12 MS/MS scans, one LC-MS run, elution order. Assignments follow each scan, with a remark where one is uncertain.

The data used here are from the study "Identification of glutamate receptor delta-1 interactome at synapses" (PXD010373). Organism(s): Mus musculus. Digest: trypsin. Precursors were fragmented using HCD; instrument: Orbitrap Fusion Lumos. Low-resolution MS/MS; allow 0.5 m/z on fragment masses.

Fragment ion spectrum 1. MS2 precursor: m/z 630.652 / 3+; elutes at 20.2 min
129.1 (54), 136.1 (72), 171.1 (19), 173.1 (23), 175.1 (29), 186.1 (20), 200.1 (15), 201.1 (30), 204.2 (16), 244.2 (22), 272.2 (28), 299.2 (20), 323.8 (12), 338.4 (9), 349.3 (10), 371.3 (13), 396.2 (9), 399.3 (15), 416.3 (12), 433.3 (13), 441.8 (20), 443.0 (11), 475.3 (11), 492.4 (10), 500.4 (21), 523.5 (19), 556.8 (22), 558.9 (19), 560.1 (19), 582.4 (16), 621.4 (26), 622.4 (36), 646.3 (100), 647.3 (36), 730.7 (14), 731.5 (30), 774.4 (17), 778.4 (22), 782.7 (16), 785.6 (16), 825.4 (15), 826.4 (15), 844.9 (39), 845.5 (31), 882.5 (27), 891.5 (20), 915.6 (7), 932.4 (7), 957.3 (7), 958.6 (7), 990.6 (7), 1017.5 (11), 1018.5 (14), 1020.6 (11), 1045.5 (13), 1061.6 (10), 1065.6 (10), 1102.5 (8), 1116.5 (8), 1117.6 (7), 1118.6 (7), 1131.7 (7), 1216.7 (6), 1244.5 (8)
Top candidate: (+42.01)-QTMDKQNLLESTRGAR
Reliability: 90%
Molecular formula: C76H132N26O28S; Share of listed intensity explained: 27%; Protein's organism: Mus musculus; Stretches of unproven order: M3-K5, N7-E10, T12-A15
Identified fragments:
b(1): 171.1
y(1): 175.1
a(2): 244.2
b(2): 272.2
b(5)++: 323.8
b(8)-H2O++: 492.4
y(10)++: 558.9
y(5): 560.1
b(10)++: 622.4
b(5): 646.3
b(6): 774.4
y(10): 1116.5
y(10) isotope: 1117.6
y(11): 1244.5

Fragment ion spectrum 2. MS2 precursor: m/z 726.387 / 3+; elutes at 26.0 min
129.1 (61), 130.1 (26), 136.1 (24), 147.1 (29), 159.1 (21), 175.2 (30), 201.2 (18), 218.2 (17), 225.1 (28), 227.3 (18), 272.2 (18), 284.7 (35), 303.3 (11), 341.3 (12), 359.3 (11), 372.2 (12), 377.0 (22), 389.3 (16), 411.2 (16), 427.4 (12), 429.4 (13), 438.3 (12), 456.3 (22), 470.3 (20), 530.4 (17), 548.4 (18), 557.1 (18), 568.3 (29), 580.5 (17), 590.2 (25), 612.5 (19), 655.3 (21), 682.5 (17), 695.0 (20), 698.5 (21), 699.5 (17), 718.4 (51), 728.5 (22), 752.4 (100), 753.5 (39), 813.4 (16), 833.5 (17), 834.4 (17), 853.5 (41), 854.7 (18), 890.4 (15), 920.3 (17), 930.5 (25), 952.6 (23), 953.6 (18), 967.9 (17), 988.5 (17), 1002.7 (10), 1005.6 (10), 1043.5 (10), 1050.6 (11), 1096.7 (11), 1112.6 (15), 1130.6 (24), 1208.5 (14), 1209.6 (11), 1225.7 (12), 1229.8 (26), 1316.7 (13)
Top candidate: QNGQLVRNDSIVTPSPPQAR
Reliability: 90%
Molecular formula: C91H153N31O31; Share of listed intensity explained: 38%; Protein's organism: Mus musculus; Stretches of unproven order: Q1-N2, G3-S10, P16-A19
Identified fragments:
y(1): 175.2
b(2)-H2O: 225.1
a(3): 272.2
y(5)++: 284.7
y(7)++: 377.0
b(4)-NH3: 411.2
y(8)++: 427.4
b(10)++: 557.1
y(5): 568.3
y(6): 655.3
y(7): 752.4
y(7) isotope: 753.5
y(8): 853.5
y(8) isotope: 854.7
y(17)-H2O++: 930.5
y(9): 952.6
y(18)++: 967.9
b(10): 1112.6
b(11): 1225.7

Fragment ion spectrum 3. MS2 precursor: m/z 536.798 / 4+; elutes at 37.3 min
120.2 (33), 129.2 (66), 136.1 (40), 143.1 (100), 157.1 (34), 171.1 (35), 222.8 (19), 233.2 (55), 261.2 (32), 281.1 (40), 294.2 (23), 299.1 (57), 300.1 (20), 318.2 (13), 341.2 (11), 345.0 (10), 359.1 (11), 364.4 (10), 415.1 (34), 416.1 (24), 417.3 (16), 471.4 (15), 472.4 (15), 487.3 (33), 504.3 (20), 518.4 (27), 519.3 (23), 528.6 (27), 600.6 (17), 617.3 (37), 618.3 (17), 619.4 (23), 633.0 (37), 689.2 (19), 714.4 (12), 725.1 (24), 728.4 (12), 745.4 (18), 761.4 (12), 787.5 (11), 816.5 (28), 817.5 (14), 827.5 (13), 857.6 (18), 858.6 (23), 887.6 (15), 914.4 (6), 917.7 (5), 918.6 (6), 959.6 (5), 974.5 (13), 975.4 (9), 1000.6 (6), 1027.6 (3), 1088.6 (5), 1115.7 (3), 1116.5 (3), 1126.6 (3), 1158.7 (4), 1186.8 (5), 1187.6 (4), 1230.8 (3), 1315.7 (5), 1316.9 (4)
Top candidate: AVFLAAQKEADLAAQAEAAKK
Reliability: 99%
Molecular formula: C95H158N26O30; Share of listed intensity explained: 38%; Protein's organism: Mus musculus; Stretches of unproven order: A1-V2, A5-K8, A16-E17, A18-K21
Identified fragments:
imm(F): 120.2
y(1)-H2O: 129.2
a(2): 143.1
b(2): 171.1
b(3): 318.2
b(8)++: 415.1
y(4): 417.3
y(6): 617.3
y(6) isotope: 618.3
y(7)-NH3: 728.4
y(7): 745.4
y(8): 816.5
y(8) isotope: 817.5
y(17)++: 857.6
y(9): 887.6
y(18)++: 914.4
y(10): 1000.6
y(11): 1115.7
b(11)-H2O: 1126.6
y(12): 1186.8
y(13): 1315.7

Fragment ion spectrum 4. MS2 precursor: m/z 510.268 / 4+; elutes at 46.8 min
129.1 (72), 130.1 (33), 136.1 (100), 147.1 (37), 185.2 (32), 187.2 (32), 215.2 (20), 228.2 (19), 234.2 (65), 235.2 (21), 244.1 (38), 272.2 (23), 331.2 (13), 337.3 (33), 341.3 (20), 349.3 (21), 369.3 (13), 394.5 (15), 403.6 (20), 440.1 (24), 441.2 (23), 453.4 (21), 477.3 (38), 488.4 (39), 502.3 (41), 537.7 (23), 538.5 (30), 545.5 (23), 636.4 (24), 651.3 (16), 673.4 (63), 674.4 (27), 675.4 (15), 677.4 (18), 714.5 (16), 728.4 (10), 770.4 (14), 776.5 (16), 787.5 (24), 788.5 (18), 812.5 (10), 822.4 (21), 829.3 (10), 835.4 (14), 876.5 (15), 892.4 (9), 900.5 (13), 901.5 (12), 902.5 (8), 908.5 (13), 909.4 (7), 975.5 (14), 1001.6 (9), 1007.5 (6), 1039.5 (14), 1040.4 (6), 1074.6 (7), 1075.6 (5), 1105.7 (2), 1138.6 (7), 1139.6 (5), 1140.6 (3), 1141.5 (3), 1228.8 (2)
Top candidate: MGVGRLDM(+15.99)YVLNPVKDSK
Reliability: 65%
Lower-ranked matches: M(+15.99)GVGRLDMYVLNPVKDSK (35%)
Protein's organism: Mus musculus
Identified fragments under the best match:
y(1)-H2O: 129.1
imm(Y): 136.1
y(1): 147.1
y(2): 234.2
y(3)-H2O: 331.2
y(6)++: 337.3
y(3): 349.3
y(7)++: 394.5
y(4): 477.3
y(17)+++: 636.4
y(6): 673.4
y(6) isotope: 674.4
y(7)-NH3: 770.4
y(7): 787.5
y(8): 900.5
b(9): 1039.5
b(9) isotope: 1040.4
b(10): 1138.6
b(10) isotope: 1139.6

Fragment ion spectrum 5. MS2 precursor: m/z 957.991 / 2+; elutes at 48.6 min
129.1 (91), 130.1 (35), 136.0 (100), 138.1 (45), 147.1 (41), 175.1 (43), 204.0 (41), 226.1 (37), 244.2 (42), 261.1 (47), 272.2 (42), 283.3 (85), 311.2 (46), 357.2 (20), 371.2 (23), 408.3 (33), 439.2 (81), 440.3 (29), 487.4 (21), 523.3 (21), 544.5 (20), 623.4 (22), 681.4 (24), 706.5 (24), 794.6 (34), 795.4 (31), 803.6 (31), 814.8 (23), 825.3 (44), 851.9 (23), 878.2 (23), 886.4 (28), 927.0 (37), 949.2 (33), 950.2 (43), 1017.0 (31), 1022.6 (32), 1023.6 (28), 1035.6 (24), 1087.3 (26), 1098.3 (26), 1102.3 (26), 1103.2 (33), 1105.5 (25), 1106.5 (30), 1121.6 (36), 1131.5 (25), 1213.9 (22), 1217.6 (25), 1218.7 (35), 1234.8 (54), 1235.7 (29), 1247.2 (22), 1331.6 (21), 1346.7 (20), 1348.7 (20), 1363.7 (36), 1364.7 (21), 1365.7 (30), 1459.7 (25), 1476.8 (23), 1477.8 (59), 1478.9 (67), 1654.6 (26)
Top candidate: FYQLELVNRETNFNK
Reliability: 99%
Molecular formula: C87H131N23O26; Share of listed intensity explained: 44%; Protein's organism: Mus musculus; Stretches of unproven order: F1-Y2, N8-E10, T11-N12
Identified fragments:
y(1)-H2O: 129.1
imm(Y): 136.0
y(1): 147.1
y(2): 261.1
a(2): 283.3
b(2): 311.2
y(3): 408.3
b(3): 439.2
b(3) isotope: 440.3
y(5): 623.4
b(5): 681.4
b(6): 794.6
p-H2O++: 949.2
y(8): 1022.6
y(9): 1121.6
y(10)-NH3: 1217.6
y(10): 1234.8
y(10) isotope: 1235.7
y(11)-NH3: 1346.7
y(11): 1363.7
y(11) isotope: 1364.7
y(12)-NH3: 1459.7
y(12): 1476.8
b(13): 1654.6

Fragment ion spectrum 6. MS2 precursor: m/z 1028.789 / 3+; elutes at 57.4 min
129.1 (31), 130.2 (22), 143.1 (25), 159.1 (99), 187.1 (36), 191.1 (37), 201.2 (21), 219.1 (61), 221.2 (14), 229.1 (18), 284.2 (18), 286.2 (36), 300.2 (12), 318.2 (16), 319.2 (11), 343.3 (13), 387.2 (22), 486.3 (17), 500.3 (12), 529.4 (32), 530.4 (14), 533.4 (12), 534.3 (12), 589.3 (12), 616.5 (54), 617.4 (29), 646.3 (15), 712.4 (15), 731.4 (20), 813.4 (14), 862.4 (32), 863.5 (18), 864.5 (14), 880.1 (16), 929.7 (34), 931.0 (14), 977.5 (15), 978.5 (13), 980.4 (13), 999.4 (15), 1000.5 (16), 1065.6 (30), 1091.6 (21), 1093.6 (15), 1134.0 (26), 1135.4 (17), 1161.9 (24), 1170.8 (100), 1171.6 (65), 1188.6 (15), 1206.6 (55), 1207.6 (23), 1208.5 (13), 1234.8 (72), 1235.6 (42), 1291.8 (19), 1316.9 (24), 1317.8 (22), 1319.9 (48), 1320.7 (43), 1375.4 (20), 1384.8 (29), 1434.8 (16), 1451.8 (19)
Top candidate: SMVEGLGAPLGHEGEEGEVDNDMDSPGSLR
Reliability: 90%
Molecular formula: C125H198N36O51S2; Share of listed intensity explained: 45%; Protein's organism: Mus musculus; Stretches of unproven order: S1-M2, G5-L6, G7-A8, P9-L10, G11-G17, E18-V19, P26-R30
Identified fragments:
a(2): 191.1
b(2)-H2O: 201.2
b(2): 219.1
b(3)-H2O: 300.2
b(3): 318.2
b(5)-H2O: 486.3
y(5): 529.4
y(5) isotope: 530.4
y(6): 616.5
y(7): 731.4
y(8): 862.4
y(8) isotope: 863.5
b(19)-H2O++: 931.0
y(9): 977.5
y(20)++: 1065.6
y(10): 1091.6
y(22)++: 1170.8
y(11)-H2O: 1188.6
y(11): 1206.6
y(11) isotope: 1207.6
y(24)++: 1234.8
y(26)++: 1319.9
y(27)-H2O++: 1375.4
y(13): 1434.8

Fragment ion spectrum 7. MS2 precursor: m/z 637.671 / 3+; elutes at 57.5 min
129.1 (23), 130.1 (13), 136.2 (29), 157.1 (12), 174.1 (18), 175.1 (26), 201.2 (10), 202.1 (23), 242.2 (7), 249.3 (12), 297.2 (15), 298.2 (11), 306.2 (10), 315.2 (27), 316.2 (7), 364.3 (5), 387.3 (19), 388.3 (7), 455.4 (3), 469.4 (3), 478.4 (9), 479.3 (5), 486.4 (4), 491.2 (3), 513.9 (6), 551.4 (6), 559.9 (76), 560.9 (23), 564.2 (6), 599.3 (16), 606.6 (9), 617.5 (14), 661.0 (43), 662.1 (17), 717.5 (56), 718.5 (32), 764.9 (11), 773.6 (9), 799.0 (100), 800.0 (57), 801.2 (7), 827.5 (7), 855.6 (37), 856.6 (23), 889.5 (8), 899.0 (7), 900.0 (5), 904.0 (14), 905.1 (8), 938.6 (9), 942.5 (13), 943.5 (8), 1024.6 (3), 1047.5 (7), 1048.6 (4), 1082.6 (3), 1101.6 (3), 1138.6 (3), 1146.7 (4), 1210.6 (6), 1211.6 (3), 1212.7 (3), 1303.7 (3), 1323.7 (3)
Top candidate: NSLYLSDYPSRLDIVR
Reliability: 99%
Molecular formula: C85H135N23O27; Share of listed intensity explained: 55%; Protein's organism: Mus musculus; Stretches of unproven order: Y8-D13, I14-V15
Identified fragments:
imm(Y): 136.2
y(1)-H2O: 157.1
a(2): 174.1
y(1): 175.1
b(2): 202.1
b(3)-H2O: 297.2
b(3): 315.2
y(3): 387.3
y(3) isotope: 388.3
y(8)-H2O++: 469.4
y(8)++ or b(4): 478.4
y(9)++: 559.9
y(10)++: 617.5
y(11)++: 661.0
y(12)++: 717.5
y(13)++: 799.0
y(14)++: 855.6
y(15)++: 899.0
y(8)-NH3 or b(8)-H2O: 938.6
y(9)-NH3: 1101.6
y(11)-NH3: 1303.7

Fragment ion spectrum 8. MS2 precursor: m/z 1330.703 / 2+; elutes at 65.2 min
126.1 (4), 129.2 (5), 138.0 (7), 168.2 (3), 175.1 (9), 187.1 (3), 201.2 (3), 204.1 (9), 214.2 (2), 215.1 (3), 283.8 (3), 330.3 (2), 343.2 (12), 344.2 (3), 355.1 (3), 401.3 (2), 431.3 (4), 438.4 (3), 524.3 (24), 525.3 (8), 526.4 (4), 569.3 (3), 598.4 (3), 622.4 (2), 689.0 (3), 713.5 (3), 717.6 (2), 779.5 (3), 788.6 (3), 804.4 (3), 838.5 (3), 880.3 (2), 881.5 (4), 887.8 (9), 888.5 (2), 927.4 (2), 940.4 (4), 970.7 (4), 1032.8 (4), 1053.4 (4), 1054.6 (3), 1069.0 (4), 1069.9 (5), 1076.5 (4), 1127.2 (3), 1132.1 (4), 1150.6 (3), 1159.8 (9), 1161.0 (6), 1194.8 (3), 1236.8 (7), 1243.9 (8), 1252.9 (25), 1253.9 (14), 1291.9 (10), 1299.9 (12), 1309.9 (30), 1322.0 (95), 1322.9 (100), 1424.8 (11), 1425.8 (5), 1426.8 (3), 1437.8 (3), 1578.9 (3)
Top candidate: RADIGISALTITPDRENVVDFTTR
Reliability: 90%
Molecular formula: C114H190N34O39; Share of listed intensity explained: 49%; Protein's organism: Mus musculus; Stretches of unproven order: A2-D3, I4-S7, A8-P13, R15-D20, F21-T23
Identified fragments:
a(1): 129.2
y(1): 175.1
b(3): 343.2
b(4)-H2O: 438.4
y(4): 524.3
y(4) isotope: 525.3
a(6): 598.4
y(5)-NH3: 622.4
b(7): 713.5
a(10): 970.7
y(21)++: 1159.8
b(12)-H2O: 1194.8
y(10): 1236.8
b(23)++ or y(23)-H2O++: 1243.9
y(23)++: 1252.9
b(13): 1309.9
p-H2O++: 1322.0
b(14): 1424.8
b(14) isotope: 1425.8

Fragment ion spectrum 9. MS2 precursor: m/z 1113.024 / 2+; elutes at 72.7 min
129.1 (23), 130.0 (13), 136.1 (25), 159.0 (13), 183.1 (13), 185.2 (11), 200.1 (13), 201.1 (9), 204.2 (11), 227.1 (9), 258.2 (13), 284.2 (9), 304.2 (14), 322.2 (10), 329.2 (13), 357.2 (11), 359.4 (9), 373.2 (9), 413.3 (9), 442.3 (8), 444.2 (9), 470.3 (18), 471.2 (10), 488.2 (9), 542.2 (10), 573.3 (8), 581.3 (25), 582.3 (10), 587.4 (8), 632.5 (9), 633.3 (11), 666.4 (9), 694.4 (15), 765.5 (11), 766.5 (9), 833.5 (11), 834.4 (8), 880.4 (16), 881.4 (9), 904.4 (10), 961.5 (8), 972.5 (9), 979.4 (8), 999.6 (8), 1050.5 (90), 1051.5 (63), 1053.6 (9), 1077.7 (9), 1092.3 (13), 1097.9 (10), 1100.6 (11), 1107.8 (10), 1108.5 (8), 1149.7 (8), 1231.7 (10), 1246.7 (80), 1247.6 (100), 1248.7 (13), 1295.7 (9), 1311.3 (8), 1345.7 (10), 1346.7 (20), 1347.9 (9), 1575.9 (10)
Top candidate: YSAAQEDDVPVPGMAISFEAK
Reliability: 90%
Molecular formula: C98H149N23O34S; Share of listed intensity explained: 44%; Protein's organism: Mus musculus; Stretches of unproven order: Y1-A3, A4-E6, P12-M14, S17-K21
Identified fragments:
y(1)-H2O: 129.1
y(2)-H2O: 200.1
b(3)-H2O: 304.2
b(3): 322.2
y(3)-H2O: 329.2
y(5): 581.3
y(5) isotope: 582.3
b(6)-NH3: 633.3
y(6): 694.4
y(7): 765.5
b(8): 880.4
b(8) isotope: 881.4
b(9): 979.4
y(10): 1050.5
y(10) isotope: 1051.5
y(11): 1149.7
y(12): 1246.7
y(13): 1345.7
y(15): 1575.9

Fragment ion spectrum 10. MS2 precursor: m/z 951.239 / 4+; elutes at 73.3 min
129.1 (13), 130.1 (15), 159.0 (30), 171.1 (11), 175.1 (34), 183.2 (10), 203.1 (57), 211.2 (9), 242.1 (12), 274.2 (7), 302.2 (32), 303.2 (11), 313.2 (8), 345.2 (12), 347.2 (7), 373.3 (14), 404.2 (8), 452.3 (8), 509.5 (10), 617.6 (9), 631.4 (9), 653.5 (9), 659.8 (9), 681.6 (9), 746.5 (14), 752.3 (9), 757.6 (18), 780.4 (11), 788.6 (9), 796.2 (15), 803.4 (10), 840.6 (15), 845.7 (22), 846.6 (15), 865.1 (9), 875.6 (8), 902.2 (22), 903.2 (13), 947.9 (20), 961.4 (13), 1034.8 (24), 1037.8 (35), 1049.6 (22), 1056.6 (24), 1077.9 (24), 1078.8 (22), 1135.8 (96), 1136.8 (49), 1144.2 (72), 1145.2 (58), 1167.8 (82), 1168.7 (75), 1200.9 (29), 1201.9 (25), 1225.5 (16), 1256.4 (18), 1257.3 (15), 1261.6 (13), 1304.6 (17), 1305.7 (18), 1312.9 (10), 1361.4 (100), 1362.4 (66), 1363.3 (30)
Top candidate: MAVAAQEGDAHPLGALPVGTLINNVESEPGRGAQYIR
Reliability: 90%
Molecular formula: C164H265N49O53S; Share of listed intensity explained: 46%; Protein's organism: Mus musculus; Stretches of unproven order: M1-A2, A5-E7, G8-H11, G14-L16, P17-V18, G19-N23, N24-E26, S27-E28, P29-I36
Identified fragments:
y(1): 175.1
b(2): 203.1
a(3): 274.2
b(3): 302.2
b(4): 373.3
y(9)++: 509.5
y(11)++: 617.6
y(21)+++: 757.6
y(14)++: 788.6
y(15)++ or y(7)-H2O: 845.7
b(18)++: 865.1
y(25)+++: 875.6
y(30)+++: 1034.8
y(19)++: 1037.8
y(21)++: 1135.8
y(33)+++: 1144.2
y(34)+++: 1167.8
y(35)+++: 1200.9
y(24)++: 1256.4
y(25)++: 1312.9
y(26)++: 1361.4

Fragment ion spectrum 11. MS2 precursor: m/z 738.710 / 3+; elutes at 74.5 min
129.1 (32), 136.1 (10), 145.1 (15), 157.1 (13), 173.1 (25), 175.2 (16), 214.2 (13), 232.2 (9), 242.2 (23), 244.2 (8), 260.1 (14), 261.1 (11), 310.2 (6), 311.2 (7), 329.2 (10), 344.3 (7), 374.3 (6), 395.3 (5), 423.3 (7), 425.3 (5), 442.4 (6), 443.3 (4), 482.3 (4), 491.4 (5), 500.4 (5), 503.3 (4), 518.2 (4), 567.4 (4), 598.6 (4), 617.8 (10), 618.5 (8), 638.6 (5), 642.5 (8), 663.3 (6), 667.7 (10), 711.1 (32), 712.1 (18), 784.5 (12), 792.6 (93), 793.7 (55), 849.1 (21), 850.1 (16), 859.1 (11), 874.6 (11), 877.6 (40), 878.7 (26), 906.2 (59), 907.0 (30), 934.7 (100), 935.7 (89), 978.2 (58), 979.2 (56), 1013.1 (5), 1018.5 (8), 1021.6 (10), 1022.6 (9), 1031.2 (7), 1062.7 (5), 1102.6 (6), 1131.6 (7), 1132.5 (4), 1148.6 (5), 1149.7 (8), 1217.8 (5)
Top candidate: DGSSGGGIYSVTFTLISGPSRR
Reliability: 99%
Molecular formula: C95H152N28O33; Share of listed intensity explained: 52%; Protein's organism: Mus musculus; Stretches of unproven order: D1-G2, V11-T12, F13-R21
Identified fragments:
imm(Y): 136.1
a(2): 145.1
y(1)-H2O: 157.1
b(2): 173.1
y(1): 175.2
a(3): 232.2
b(3)-H2O: 242.2
b(3): 260.1
b(4)-H2O: 329.2
b(7): 518.2
y(10)++: 567.4
y(11)++ or y(18)-H2O+++: 617.8
y(6)-NH3: 642.5
y(12)++: 667.7
y(13)++: 711.1
y(14)++: 792.6
y(15)++: 849.1
y(16)++: 877.6
y(17)++: 906.2
y(18)++: 934.7
y(19)++: 978.2
y(20)++: 1021.6
y(11)-NH3: 1217.8

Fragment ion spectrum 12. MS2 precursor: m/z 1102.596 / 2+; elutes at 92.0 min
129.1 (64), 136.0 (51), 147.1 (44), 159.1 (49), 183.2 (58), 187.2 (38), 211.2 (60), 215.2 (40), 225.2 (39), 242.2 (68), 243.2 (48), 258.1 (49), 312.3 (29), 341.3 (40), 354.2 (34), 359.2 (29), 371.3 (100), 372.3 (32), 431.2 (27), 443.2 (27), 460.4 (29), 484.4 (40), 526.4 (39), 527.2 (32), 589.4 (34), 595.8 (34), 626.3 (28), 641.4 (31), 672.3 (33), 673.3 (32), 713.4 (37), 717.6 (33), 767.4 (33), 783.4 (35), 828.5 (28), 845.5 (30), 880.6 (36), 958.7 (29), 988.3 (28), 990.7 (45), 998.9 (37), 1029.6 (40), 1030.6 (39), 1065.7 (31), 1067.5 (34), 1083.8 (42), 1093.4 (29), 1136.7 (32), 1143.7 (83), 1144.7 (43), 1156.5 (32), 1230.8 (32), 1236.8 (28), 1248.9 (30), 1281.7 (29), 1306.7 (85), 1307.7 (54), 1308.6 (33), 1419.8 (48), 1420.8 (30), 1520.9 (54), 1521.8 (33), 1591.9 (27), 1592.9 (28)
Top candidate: IQELEATLYNALQQETVIK
Reliability: 99%
Molecular formula: C98H162N24O33; Share of listed intensity explained: 51%; Protein's organism: Mus musculus; Stretches of unproven order: I1-Q2, V17-I18
Identified fragments:
y(1)-H2O: 129.1
imm(Y): 136.0
y(1): 147.1
b(2): 242.2
y(3)-H2O: 341.3
b(3)-NH3: 354.2
y(3): 359.2
b(3): 371.3
b(3) isotope: 372.3
y(4)-NH3: 443.2
y(4): 460.4
b(4): 484.4
y(5): 589.4
b(7)-H2O: 767.4
y(7)-NH3: 828.5
y(7): 845.5
b(8)-H2O: 880.6
y(8): 958.7
y(9): 1029.6
p-H2O++: 1093.4
y(10): 1143.7
y(10) isotope: 1144.7
y(11): 1306.7
y(11) isotope: 1307.7
y(12): 1419.8
y(12) isotope: 1420.8
y(13): 1520.9
y(13) isotope: 1521.8
y(14): 1591.9
y(14) isotope: 1592.9